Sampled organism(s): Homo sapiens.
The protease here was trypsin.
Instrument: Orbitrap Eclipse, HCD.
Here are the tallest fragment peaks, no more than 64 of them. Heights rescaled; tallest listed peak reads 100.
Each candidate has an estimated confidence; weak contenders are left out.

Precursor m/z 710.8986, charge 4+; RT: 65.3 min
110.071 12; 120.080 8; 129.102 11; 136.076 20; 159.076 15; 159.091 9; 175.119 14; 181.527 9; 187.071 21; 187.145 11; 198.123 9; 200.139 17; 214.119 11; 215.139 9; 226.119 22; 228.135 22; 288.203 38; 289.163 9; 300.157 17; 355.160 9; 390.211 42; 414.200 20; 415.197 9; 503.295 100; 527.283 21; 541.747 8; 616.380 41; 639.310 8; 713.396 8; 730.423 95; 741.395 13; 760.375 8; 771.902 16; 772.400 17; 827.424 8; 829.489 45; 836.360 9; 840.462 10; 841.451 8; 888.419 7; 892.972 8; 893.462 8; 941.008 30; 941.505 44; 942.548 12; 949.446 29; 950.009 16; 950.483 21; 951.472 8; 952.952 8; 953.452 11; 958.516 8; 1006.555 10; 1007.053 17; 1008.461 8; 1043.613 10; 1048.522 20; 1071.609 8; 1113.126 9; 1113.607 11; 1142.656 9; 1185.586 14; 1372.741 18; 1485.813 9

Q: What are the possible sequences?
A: DALNIETAIKTKGVDEVTIVNILTNR (prob. 0.99)

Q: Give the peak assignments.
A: 175.119 y1; 289.163 y2; 390.211 y3; 503.295 y4; 616.380 y5; 730.423 y6; 829.489 y7; 1043.613 y9; 187.071 b2; 300.157 b3; 414.200 b4; 527.283 b5; 941.505 b9; 950.009 b18^2; 1006.555 b19^2; 713.396 y6-NH3; 941.008 b18-H2O^2; 159.076 a2; 187.145 TI-CO internal; 200.139 LN-CO internal; 214.119 VN internal; 215.139 TI internal; 228.135 LN internal; 1007.053 b19^2+i

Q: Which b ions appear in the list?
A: b2, b3, b4, b5, b9, b18 and b19.